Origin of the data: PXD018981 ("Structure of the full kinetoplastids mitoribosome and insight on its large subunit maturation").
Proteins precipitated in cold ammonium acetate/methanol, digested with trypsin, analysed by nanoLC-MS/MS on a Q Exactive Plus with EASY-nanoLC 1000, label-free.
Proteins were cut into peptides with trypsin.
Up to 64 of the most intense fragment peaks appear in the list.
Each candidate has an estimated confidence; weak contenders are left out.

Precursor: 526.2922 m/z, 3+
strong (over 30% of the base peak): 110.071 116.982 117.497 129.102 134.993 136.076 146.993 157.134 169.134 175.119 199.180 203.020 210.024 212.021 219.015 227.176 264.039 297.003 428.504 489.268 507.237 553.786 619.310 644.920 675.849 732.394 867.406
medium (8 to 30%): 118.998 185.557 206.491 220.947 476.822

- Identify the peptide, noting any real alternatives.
  LLLMEGFQNRISR
Confidence: 99%
Alternatives: none

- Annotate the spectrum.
  175.12 y1 | 489.27 y8++ | 553.79 y9++ | 619.31 y10++ | 675.85 y11++ | 732.39 y12++ | 227.18 b2 | 199.18 a2

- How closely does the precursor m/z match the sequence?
  m/z (calc) = 526.2925; error = -0.5 ppm.